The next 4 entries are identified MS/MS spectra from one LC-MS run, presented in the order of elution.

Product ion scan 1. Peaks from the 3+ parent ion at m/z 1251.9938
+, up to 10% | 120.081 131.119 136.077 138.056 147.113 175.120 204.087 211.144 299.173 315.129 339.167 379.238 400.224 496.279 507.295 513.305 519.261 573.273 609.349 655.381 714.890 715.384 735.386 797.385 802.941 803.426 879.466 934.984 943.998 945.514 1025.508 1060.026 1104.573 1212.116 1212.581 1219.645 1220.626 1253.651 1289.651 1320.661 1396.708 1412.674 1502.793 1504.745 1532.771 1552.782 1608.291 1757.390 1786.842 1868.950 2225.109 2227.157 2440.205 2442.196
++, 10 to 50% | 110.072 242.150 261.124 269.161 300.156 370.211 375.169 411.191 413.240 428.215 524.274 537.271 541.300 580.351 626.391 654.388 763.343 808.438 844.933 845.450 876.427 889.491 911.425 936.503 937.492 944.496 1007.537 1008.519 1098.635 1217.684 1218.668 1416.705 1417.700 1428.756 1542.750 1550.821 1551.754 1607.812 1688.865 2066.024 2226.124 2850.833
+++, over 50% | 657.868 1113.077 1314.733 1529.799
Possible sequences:
1. LQGELLPTYTHYLPPGSPTPYNPPLAGAPMPLTHL (0.99)
Elemental formula: C176H265N41O48S | Calculated mass: 3752.9276 Da | Cleavages seen: 20 of 34 | Taxon: Homo sapiens
Peaks accounted for: imm. H (110.07); imm. Y (136.08); internal LP (211.14); b2 (242.15); internal PY (261.12); y2 (269.16); b3 (299.17); internal GEL (300.16); internal QGE (315.13); internal PPGS (339.17); y3 (370.21); internal PYN (375.17); internal PPLA (379.24); b4-NH3 (411.19); internal GELL (413.24); b4 (428.22); internal PPLAGA (507.30); a5 (513.31); b5-NH3 (524.27); internal PPGSPT (537.27); b5 (541.30); y5 (580.35); y12^2 (609.35); a6 (626.39); b6 (654.39); y13^2 (657.87); y14^2 (714.89); internal PTYTHY (763.34); y7 (808.44); y16^2 (844.93); y8 (879.47); y18-H2O^2 (934.98); y9 (936.50); y18^2 (944.00); y18^2 M+1 (944.50); y10 (1007.54); y22-NH3^2 (1104.57); y22^2 (1113.08); b22-NH3^2 (1212.12); y12 (1217.68); b22^2 (1220.63); b11 (1253.65); y13 (1314.73); b12 (1416.71); b12 M+1 (1417.70); y14 (1428.76); b13 (1529.80); y16 (1688.87); y18-H2O (1868.95); b19 (2066.02); y22 (2225.11); b22 (2440.21)

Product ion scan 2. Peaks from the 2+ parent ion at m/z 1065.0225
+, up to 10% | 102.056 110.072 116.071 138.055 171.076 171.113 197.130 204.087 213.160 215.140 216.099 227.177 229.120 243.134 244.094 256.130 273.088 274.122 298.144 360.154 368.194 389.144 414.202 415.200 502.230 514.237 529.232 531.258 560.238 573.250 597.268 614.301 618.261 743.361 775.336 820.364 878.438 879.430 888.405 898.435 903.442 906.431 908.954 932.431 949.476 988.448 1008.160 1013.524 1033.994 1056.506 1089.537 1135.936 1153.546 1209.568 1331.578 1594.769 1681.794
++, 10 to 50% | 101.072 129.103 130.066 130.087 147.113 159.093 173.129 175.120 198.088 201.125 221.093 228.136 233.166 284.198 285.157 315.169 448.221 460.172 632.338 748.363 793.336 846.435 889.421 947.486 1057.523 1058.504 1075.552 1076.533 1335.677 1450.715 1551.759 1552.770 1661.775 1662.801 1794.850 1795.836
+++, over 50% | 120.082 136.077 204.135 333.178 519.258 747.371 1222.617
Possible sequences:
1. YGVR(+0.98)TTDIFQTVDLWEGK (0.90)
Elemental formula: C97H145N23O31 | Calculated mass: 2128.0477 Da | Cleavages seen: 13 of 17 | Taxon: Homo sapiens
Peaks accounted for: imm. Q (101.07); imm. E (102.06); imm. F (120.08); y1-H2O (129.10); y1-NH3 (130.09); imm. Y (136.08); y1 (147.11); imm. W (159.09); internal TV-CO (173.13); internal TV (201.13); y2 (204.14); b2 (221.09); internal DI (229.12); y3-H2O (315.17); y3 (333.18); internal DLW (415.20); y4-NH3 (502.23); y4 (519.26); y5 (632.34); y6 (747.37); y7 (846.44); y8 (947.49); y9-H2O (1057.52); y9-NH3 (1058.50); y9 (1075.55); y10 (1222.62); y12 (1450.72); y13 (1551.76); y13 M+1 (1552.77)

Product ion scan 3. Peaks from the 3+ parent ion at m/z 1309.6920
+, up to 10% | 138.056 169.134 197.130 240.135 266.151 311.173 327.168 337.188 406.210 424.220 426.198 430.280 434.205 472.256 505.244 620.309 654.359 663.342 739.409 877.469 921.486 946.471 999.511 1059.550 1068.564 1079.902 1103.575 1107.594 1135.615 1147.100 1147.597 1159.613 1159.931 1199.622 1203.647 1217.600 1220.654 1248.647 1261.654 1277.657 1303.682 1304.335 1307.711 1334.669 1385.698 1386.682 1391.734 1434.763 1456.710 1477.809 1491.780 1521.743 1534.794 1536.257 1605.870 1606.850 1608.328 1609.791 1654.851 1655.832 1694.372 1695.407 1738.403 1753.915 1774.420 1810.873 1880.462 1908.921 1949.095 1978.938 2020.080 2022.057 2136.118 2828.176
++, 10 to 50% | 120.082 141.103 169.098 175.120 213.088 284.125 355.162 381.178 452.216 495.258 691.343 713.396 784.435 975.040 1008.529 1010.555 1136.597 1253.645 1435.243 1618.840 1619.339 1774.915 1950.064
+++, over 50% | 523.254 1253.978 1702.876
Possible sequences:
1. PAPDAAPAPASISLFDLSADAPVFQGLSLVSHAPGEALAR (0.99)
Elemental formula: C177H276N46O55 | Calculated mass: 3926.0214 Da | Cleavages seen: 27 of 39 | Taxon: Homo sapiens
Peaks accounted for: imm. F (120.08); a2 (141.10); b2 (169.10); internal PV-CO (169.13); y1 (175.12); internal PV (197.13); internal PD (213.09); internal AAP (240.14); b3 (266.15); internal APD (284.13); internal AAPA (311.17); internal APAS (327.17); internal APAP (337.19); internal APDA (355.16); b4 (381.18); a5 (424.22); y4 (430.28); b5-H2O (434.21); b5 (452.22); internal PVFQ (472.26); a6 (495.26); b6-H2O (505.24); b6 (523.25); b7 (620.31); y13^2 (654.36); b8 (691.34); y7 (713.40); y15^2 (739.41); y8 (784.44); y9 (921.49); b11 (946.47); y19^2 (975.04); y10 (1008.53); y20^2 (1010.56); b12 (1059.55); y22^2 (1103.58); y11 (1107.59); y23^2 (1147.10); y23^2 M+1 (1147.60); y24^2 (1203.65); y12 (1220.65); prec-H2O^3 (1303.68); y13 (1307.71); y26^2 (1334.67); y28^2 (1434.76); y15 (1477.81); b16 (1521.74); y30^2 (1534.79); y16 (1605.87); y32^2 (1618.84); y32^2 M+1 (1619.34); y34-NH3^2 (1694.37); y34^2 (1702.88); y35^2 (1738.40); b19-H2O (1774.92); y19 (1949.10); b21 (1978.94); y20 (2020.08)

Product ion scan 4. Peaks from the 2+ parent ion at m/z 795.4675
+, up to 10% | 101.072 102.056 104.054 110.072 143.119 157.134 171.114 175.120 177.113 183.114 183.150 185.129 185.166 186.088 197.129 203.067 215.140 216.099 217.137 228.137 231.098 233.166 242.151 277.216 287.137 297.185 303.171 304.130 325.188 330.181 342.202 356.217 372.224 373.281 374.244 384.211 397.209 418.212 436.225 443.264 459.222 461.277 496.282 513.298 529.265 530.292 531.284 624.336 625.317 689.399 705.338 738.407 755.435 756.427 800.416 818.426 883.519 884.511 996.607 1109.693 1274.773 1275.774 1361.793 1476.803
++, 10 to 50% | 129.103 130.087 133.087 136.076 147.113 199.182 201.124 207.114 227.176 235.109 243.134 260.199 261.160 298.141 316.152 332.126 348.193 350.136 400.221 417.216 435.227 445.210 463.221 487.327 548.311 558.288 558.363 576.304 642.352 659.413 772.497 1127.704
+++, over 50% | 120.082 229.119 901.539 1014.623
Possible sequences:
1. LDSFLIEITANILK (0.99)
Elemental formula: C74H124N16O22 | Calculated mass: 1588.9076 Da | Cleavages seen: 12 of 13 | Taxon: Homo sapiens
Peaks accounted for: imm. E (102.06); imm. F (120.08); y1-H2O (129.10); y1-NH3 (130.09); y1 (147.11); internal AN (186.09); internal IT-H2O (197.13); internal LI-CO (199.18); a2 (201.12); internal DS (203.07); internal SF-CO (207.11); internal IT (215.14); internal LI (227.18); internal NI (228.14); b2 (229.12); internal FL-CO (233.17); internal SF (235.11); internal IE (243.13); y2 (260.20); internal FL (261.16); internal TAN (287.14); b3-H2O (298.14); b3 (316.15); internal SFL-H2O (330.18); internal DSF-H2O (332.13); internal SFL (348.19); internal DSF (350.14); internal LIE (356.22); y3 (373.28); internal FLI (374.24); internal ITAN (400.22); a4 (435.23); b4-H2O (445.21); internal SFLI (461.28); b4 (463.22); y4 (487.33); a5 (548.31); b5-H2O (558.29); y5 (558.36); b5 (576.30); y6 (659.41); b6 (689.40); y7 (772.50); b7-H2O (800.42); b7 (818.43); y8-H2O (883.52); y8-NH3 (884.51); y8 (901.54); y9-H2O (996.61); y9 (1014.62); y10-H2O (1109.69); y10 (1127.70); y11 (1274.77); y12 (1361.79)

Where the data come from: The sample originates from Homo sapiens. Sample details: material: cell line; clinical group: cervical cancer; strain: ME180C13. The technique used to fragment the peptides was HCD.